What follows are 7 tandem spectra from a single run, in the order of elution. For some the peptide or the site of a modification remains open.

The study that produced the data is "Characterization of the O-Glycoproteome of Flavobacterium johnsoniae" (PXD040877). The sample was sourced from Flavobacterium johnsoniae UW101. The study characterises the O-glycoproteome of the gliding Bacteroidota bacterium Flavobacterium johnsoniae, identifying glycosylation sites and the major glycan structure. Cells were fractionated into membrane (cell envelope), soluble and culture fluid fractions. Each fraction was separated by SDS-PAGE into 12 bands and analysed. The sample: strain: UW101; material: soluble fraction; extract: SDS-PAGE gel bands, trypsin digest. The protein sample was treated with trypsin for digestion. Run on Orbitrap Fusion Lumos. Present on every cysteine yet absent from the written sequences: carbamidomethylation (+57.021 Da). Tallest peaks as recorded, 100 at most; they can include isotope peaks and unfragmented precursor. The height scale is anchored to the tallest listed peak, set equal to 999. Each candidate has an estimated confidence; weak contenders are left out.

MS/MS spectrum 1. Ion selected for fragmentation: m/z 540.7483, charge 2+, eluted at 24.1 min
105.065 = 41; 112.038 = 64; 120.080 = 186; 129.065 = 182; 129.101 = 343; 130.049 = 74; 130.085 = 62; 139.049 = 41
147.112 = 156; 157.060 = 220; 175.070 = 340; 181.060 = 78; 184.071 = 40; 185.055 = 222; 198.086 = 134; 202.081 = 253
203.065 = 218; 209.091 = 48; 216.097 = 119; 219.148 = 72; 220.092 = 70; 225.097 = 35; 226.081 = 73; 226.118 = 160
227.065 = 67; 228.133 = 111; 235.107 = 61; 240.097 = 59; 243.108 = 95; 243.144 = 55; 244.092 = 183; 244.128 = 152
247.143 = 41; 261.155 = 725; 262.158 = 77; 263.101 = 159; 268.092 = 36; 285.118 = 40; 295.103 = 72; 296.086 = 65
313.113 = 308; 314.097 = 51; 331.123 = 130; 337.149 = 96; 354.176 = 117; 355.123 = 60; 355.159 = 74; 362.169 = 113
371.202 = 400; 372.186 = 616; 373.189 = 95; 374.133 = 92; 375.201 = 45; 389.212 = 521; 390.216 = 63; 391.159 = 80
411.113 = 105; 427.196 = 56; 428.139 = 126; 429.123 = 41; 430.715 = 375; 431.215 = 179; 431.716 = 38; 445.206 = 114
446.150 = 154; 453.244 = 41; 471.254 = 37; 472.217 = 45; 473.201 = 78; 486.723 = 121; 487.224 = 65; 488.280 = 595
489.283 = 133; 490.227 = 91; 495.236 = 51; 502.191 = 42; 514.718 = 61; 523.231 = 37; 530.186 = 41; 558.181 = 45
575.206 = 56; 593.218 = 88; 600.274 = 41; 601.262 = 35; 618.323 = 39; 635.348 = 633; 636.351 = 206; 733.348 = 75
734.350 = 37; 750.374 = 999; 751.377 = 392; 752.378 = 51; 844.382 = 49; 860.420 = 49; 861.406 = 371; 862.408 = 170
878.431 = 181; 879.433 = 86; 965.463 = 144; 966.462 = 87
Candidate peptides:
- N[+0.9840]SQDFVQNK	0.99
Matched peaks: 750.374 y6, 261.155 y2, 635.348 y5, 372.186 y3-NH3, 488.280 y4, 389.212 y3, 371.202 y3-H2O, 751.377 y6 M+1, 430.715 y7-H2O++, 861.406 y7-NH3, 129.101 y1-H2O, 175.070 a2, 313.113 b3-H2O, 185.055 b2-H2O, 203.065 b2, 636.351 y5 M+1, 120.080 F immonium, 244.092 int. QD, 878.431 y7, 431.215 y7-H2O++ M+1, 862.408 y7-NH3 M+1, 263.101 int. DF, 147.112 y1, 446.150 b4, 244.128 y2-NH3, 965.463 y8, 198.086 int. SQ-H2O, 489.283 y4 M+1, 331.123 b3, 428.139 b4-H2O, 216.097 int. SQ, 362.169 int. DFV, 228.133 int. VQ, 243.108 int. QN, 373.189 y3-NH3 M+1, 490.227 int. QDFV, 593.218 b5, 966.462 y8 M+1, 879.433 y7 M+1, 391.159 int. QDF, 262.158 y2 M+1, 733.348 y6-NH3, 219.148 int. FV-CO, 390.216 y3 M+1, 130.085 y1-NH3, 235.107 int. DF-CO, 575.206 b5-H2O, 243.144 y2-H2O, 752.378 y6 M+2, 314.097 b3-NH3, 860.420 y7-H2O, 375.201 int. FVQ, 429.123 b4-NH3, 247.143 int. FV, 618.323 y5-NH3, 431.716 y7-H2O++ M+2, 471.254 y4-NH3, 734.350 y6-NH3 M+1

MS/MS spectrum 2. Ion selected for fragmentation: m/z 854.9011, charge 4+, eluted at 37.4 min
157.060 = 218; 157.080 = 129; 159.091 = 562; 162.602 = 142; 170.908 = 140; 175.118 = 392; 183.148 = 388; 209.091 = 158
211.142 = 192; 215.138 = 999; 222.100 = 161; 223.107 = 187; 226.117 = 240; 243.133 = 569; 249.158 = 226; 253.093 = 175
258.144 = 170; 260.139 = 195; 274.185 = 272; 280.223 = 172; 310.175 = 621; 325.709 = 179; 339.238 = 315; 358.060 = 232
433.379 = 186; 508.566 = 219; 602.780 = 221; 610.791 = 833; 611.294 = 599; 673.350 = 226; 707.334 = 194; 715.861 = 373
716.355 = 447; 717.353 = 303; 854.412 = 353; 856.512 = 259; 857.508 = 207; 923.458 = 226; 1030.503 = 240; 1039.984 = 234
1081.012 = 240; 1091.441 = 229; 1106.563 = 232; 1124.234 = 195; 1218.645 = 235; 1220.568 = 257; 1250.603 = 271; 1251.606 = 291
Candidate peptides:
- LESDASNKYLAM[+15.9949]AAWLDRN[+0.9840]GYANTASYLYK	0.50
- LESDASN[+0.9840]KYLAM[+15.9949]AAWLDRNGYANTASYLYK	0.10
Matched peaks (top candidate): 215.138 a2, 310.175 y2, 243.133 b2, 159.091 W immonium, 1251.606 y11 M+1, 1250.603 y11, 1220.568 b22-H2O++, 1030.503 y9, 673.350 y5

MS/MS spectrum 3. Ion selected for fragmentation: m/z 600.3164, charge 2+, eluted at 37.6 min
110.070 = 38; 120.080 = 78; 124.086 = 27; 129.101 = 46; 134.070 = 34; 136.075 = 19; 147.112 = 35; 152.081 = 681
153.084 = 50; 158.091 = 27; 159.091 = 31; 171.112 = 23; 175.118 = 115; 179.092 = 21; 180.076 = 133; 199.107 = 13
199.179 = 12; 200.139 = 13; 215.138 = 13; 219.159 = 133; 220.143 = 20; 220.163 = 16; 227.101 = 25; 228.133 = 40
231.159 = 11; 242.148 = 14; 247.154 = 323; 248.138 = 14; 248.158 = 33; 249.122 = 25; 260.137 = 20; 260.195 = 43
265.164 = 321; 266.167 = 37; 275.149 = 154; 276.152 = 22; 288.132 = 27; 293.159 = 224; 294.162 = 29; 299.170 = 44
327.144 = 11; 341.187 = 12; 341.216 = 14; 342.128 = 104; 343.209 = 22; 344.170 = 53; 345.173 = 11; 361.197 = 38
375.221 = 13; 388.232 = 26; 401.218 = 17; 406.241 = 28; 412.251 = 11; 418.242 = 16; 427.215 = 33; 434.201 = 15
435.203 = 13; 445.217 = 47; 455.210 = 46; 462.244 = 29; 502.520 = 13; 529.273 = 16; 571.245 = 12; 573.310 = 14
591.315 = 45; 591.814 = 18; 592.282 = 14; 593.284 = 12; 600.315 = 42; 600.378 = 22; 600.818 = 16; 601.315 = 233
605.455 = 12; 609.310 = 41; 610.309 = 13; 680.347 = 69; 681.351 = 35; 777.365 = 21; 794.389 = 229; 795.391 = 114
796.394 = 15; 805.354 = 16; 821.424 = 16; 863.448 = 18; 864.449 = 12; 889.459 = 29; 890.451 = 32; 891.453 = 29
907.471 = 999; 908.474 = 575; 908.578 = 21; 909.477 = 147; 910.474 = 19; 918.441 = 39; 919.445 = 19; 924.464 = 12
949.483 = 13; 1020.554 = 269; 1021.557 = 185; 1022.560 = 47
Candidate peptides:
- [+42.0106]-HILNAFTWR	0.90
Matched peaks: 907.471 y7, 152.081 a1, 908.474 y7 M+1, 265.164 a2, 1020.554 y8, 794.389 y6, 293.159 b2, 1021.557 y8 M+1, 275.149 b2-H2O, 909.477 y7 M+2, 180.076 b1, 175.118 y1, 795.391 y6 M+1, 120.080 F immonium, 680.347 y5, 344.170 y2-NH3, 153.084 a1 M+1, 1022.560 y8 M+2, 445.217 y3-NH3, 591.315 b5, 299.170 int. LNA, 600.315 precursor++, 609.310 y4, 228.133 int. LN, 361.197 y2, 110.070 H immonium, 266.167 a2 M+1, 681.351 y5 M+1, 890.451 y7-NH3, 159.091 W immonium, 891.453 y7-NH3 M+1, 889.459 y7-H2O, 294.162 b2 M+1, 462.244 y3, 406.241 b3, 288.132 int. TW, 158.091 y1-NH3, 388.232 b3-H2O, 249.122 int. FT, 276.152 b2-H2O M+1, 777.365 y6-NH3, 260.137 int. TW-CO, 910.474 y7 M+3, 600.818 precursor++ M+1, 821.424 b7-H2O, 796.394 y6 M+2, 434.201 int. NAFT, 592.282 y4-NH3, 573.310 b5-H2O, 341.216 int. ILN, 200.139 int. LN-CO, 610.309 y4 M+1, 435.203 int. FTW, 345.173 y2-NH3 M+1, 412.251 int. ILNA

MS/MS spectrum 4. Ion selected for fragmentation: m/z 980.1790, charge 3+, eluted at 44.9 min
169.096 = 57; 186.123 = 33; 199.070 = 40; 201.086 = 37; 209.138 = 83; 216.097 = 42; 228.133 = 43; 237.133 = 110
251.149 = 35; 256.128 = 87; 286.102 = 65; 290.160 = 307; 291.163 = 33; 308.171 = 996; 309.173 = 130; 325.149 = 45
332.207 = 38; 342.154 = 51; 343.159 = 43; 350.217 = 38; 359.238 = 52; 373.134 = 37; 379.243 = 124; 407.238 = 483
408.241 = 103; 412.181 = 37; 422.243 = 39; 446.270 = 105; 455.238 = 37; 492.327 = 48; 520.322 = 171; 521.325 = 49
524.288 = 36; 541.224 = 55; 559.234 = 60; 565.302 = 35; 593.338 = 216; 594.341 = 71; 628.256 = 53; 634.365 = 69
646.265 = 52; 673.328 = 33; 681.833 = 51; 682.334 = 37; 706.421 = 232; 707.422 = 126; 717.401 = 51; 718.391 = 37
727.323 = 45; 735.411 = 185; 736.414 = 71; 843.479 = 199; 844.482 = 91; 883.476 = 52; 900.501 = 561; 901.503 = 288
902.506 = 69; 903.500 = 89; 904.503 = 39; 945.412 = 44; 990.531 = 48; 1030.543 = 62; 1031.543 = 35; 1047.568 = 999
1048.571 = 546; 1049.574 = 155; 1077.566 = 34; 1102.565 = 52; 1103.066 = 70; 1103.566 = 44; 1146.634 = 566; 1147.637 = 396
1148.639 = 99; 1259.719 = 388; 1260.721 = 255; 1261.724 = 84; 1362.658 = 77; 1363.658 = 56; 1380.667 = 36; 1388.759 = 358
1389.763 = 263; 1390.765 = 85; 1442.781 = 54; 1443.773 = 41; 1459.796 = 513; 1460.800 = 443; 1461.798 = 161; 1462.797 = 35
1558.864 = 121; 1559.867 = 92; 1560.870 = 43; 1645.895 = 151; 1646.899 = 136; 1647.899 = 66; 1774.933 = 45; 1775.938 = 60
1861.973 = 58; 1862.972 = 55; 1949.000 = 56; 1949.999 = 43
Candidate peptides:
- GIHVINTPASSSESVAELVFGHLFSGVR[+28.0313]	0.90
Matched peaks: 1047.568 y9, 308.171 b3, 1146.634 y10, 900.501 y8, 1048.571 y9 M+1, 1459.796 y13, 407.238 b4, 1460.800 y13 M+1, 1147.637 y10 M+1, 1259.719 y11, 1388.759 y12, 290.160 b3-H2O, 901.503 y8 M+1, 1389.763 y12 M+1, 1260.721 y11 M+1, 706.421 y6, 593.338 y5, 843.479 y7, 735.411 b7, 520.322 b5, 1461.798 y13 M+2, 1049.574 a11, 1645.895 y15, 1646.899 y15 M+1, 309.173 b3 M+1, 707.422 y6 M+1, 379.243 a4, 1558.864 y14, 237.133 int. HV, 446.270 y4, 408.241 b4 M+1, 1148.639 y10 M+2, 1559.867 y14 M+1, 844.482 y7 M+1, 903.500 b9, 256.128 int. PAS, 1390.765 y12 M+2, 1261.724 y11 M+2, 209.138 int. HV-CO, 1362.658 b14-H2O, 594.341 y5 M+1, 736.414 b7 M+1, 1103.066 y21++ M+1, 634.365 b6, 902.506 y8 M+2, 1647.899 y15 M+2, 1030.543 y9-NH3, 559.234 int. PASSSE, 1775.938 y16 M+1, 1861.973 y17, 169.096 int. PA, 1949.000 y18, 1363.658 b14-H2O M+1, 1862.972 y17 M+1, 1442.781 y13-NH3, 359.238 y3, 1102.565 y21++, 883.476 y8-NH3, 342.154 int. FGH, 681.833 b14-H2O++, 717.401 b7-H2O, 521.325 b5 M+1, 492.327 a5, 990.531 b10, 1774.933 y16, 1103.566 y21++ M+2, 343.159 int. PASS, 228.133 int. IN, 1560.870 y14 M+2, 1949.999 y18 M+1, 216.097 int. NT, 1443.773 y13-NH3 M+1, 904.503 b9 M+1, 422.243 y7++, 350.217 int. IHV, 455.238 int. FGHL, 201.086 int. AE, 682.334 b14-H2O++ M+1, 718.391 b7-NH3, 1380.667 b14, 524.288 y9++, 1462.797 y13 M+3, 1031.543 y9-NH3 M+1, 251.149 int. IH, 1077.566 b11, 291.163 b3-H2O M+1, 186.123 y1-NH3

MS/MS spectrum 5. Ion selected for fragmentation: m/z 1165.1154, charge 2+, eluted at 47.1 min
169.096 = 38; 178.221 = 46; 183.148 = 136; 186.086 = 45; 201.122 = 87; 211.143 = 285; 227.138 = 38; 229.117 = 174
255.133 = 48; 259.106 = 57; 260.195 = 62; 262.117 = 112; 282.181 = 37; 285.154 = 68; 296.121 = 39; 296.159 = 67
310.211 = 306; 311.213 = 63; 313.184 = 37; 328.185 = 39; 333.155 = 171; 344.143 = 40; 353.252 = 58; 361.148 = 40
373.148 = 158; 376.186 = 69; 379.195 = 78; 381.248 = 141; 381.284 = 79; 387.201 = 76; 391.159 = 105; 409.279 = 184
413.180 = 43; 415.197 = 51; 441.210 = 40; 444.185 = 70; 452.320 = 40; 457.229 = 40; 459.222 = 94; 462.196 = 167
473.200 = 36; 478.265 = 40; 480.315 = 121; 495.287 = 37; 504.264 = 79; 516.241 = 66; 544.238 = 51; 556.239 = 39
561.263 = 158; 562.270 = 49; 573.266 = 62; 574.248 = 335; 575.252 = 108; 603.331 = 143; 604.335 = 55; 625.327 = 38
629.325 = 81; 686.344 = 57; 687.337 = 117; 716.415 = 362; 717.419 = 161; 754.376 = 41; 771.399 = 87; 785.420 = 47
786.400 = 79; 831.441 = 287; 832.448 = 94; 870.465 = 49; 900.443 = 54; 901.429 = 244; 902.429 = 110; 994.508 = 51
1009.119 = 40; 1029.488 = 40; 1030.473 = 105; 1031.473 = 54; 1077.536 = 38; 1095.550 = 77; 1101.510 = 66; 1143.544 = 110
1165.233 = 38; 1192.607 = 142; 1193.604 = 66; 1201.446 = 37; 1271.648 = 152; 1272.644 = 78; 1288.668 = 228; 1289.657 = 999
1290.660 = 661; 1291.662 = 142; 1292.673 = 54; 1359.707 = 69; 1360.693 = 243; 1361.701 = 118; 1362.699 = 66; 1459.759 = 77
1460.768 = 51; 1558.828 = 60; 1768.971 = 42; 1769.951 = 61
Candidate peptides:
- VEFNAPLVVAPPTYN[+0.9840]IVDELK	0.99
Matched peaks: 1289.657 y11, 1290.660 y11 M+1, 716.415 y6, 574.248 int. PPTYN[+0.9840], 310.211 int. PLV, 831.441 y7, 1360.693 y12, 409.279 int. PLVV, 229.117 b2, 333.155 int. FNA, 462.196 int. EFNA, 717.419 y6 M+1, 373.148 int. EFN-H2O, 561.263 b5, 1271.648 y11-H2O, 603.331 y5, 1291.662 y11 M+2, 1192.607 y10, 381.248 int. APLV, 480.315 int. PLVVA, 1361.701 y12 M+1, 575.252 int. PPTYN[+0.9840] M+1, 391.159 int. EFN, 832.448 y7 M+1, 459.222 int. PPTY, 201.122 a2, 771.399 b7, 504.264 y4, 1272.644 y11-H2O M+1, 1459.759 y13, 1095.550 y9, 376.186 b3, 296.159 int. PPT, 1362.699 y12 M+2, 1193.604 y10 M+1, 311.213 int. PLV M+1, 260.195 y2, 1558.828 y14, 604.335 y5 M+1, 1292.673 y11 M+3, 544.238 b5-NH3, 1460.768 y13 M+1, 994.508 y8, 870.465 b8, 562.270 b5 M+1, 1768.971 y16, 754.376 b7-NH3, 457.229 int. IVDE, 344.143 int. VDE, 328.185 int. N[+0.9840]IV, 1077.536 y9-H2O, 282.181 int. APL, 473.200 b4-NH3

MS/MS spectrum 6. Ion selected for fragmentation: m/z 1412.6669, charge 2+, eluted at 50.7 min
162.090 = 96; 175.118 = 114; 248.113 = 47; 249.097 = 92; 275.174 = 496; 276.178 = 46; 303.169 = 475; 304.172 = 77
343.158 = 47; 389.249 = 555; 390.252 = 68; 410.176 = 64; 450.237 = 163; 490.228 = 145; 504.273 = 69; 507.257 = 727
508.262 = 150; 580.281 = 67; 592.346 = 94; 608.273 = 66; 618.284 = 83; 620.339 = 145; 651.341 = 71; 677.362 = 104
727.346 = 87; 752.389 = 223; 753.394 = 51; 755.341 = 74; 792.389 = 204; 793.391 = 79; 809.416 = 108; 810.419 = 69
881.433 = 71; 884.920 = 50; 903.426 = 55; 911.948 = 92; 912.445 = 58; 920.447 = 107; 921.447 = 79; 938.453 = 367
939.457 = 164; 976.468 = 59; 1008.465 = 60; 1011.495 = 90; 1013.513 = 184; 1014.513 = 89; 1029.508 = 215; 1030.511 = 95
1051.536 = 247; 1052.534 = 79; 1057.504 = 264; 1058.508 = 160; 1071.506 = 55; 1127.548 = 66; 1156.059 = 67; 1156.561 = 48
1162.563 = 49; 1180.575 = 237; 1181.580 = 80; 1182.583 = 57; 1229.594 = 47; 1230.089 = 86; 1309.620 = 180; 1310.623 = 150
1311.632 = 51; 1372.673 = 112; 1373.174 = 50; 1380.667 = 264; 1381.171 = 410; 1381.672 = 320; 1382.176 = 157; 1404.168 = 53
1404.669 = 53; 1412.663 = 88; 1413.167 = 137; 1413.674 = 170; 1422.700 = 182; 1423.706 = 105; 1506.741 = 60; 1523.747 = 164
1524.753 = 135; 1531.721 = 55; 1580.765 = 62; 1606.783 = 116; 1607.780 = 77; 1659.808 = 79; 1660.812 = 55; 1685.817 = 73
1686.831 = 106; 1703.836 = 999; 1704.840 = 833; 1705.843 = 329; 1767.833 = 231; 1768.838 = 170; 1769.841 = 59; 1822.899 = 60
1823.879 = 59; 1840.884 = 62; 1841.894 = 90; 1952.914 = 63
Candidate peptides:
- [+26.0157]-LYFGLGDQHPM[+15.9949]TLEEIGETFDLTR	0.90
Matched peaks: 1703.836 y15-CH4SO, 1704.840 y15-CH4SO M+1, 507.257 b4, 389.249 y3, 275.174 a2, 303.169 b2, 1381.171 precursor-CH4SO++ M+1, 938.453 y8, 1705.843 y15-CH4SO M+2, 1381.672 precursor-CH4SO++ M+2, 1380.667 precursor-CH4SO++, 1057.504 b9, 1051.536 y9, 1180.575 y10, 1767.833 y15, 752.389 y6, 1029.508 a9, 792.389 b7, 1422.700 y12, 1309.620 y11, 1413.674 precursor++ M+2, 1768.838 y15 M+1, 1523.747 y13, 939.457 y8 M+1, 450.237 b3, 1058.508 b9 M+1, 1382.176 precursor-CH4SO++ M+3, 1310.623 y11 M+1, 508.262 b4 M+1, 620.339 b5, 1413.167 precursor++ M+1, 1524.753 y13 M+1, 1606.783 y14-CH4SO, 175.118 y1, 920.447 b8, 1423.706 y12 M+1, 677.362 b6, 1030.511 a9 M+1, 592.346 a5, 1412.663 precursor++, 1181.580 y10 M+1, 921.447 b8 M+1, 1052.534 y9 M+1, 793.391 b7 M+1, 1607.780 y14-CH4SO M+1, 304.172 b2 M+1, 881.433 y7, 651.341 y5, 504.273 y4, 390.252 y3 M+1, 1580.765 b14-CH4SO, 1008.465 y17-NH3++, 1822.899 b16-CH4SO, 1769.841 y15 M+2, 1182.583 y10 M+2, 903.426 b8-NH3, 1404.669 precursor-NH3++ M+1, 1404.168 precursor-NH3++, 1311.632 y11 M+2, 753.394 y6 M+1, 1162.563 y10-H2O, 343.158 int. GLGD, 276.178 a2 M+1

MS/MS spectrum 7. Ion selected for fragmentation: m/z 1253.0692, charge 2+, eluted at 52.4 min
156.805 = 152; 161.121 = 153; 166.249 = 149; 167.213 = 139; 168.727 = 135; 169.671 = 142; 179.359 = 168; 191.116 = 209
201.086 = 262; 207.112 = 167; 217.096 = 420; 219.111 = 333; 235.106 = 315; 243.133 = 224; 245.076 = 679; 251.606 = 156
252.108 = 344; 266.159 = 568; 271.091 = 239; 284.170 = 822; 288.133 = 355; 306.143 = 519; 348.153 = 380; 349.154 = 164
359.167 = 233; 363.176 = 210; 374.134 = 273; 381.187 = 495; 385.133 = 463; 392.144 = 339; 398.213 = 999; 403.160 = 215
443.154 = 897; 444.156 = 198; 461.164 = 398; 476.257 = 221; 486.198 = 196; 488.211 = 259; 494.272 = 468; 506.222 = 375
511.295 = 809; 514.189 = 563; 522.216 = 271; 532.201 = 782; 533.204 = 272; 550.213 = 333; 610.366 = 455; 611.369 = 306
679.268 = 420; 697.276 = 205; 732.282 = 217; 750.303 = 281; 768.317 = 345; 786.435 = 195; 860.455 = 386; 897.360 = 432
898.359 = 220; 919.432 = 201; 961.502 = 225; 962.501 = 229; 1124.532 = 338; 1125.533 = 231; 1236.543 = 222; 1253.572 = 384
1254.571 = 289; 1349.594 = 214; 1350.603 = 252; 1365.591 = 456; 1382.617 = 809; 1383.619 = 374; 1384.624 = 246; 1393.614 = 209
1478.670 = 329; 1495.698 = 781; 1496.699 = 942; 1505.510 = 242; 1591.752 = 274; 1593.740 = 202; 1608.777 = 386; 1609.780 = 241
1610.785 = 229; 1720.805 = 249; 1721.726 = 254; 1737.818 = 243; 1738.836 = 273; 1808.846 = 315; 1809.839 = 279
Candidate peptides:
- EDFSAFAEILEEM[+31.9898]TSYVLNHK	0.90
Matched peaks: 398.213 y3, 1496.699 y12 M+1, 284.170 y2, 511.295 y4, 1382.617 y11, 532.201 b5-H2O, 1495.698 y12, 245.076 b2, 266.159 y2-H2O, 306.143 int. FSA, 381.187 y3-NH3, 494.272 y4-NH3, 1365.591 y11-NH3, 610.366 y5, 897.360 b8, 217.096 int. FS-H2O, 679.268 b6-H2O, 461.164 b4-H2O, 860.455 y7, 1608.777 y13, 348.153 int. FAE, 1383.619 y11 M+1, 288.133 int. FSA-H2O, 768.317 b7, 252.108 int. NH, 392.144 b3, 1124.532 y9, 219.111 int. AF, 550.213 b5, 1478.670 y12-NH3, 235.106 int. FS, 1808.846 y15, 611.369 y5 M+1, 750.303 b7-H2O, 1809.839 y15 M+1, 1591.752 y13-NH3, 1738.836 y14 M+1, 374.134 b3-H2O, 533.204 b5-H2O M+1, 522.216 a5, 201.086 int. AE, 1720.805 y14-NH3, 1384.624 y11 M+2, 1737.818 y14, 1609.780 y13 M+1, 1125.533 y9 M+1, 962.501 y8 M+1, 1610.785 y13 M+2, 961.502 y8, 243.133 int. EI, 1236.543 y10-NH3, 898.359 b8 M+1, 191.116 int. AF-CO, 697.276 b6, 207.112 int. FS-CO, 349.154 int. FAE M+1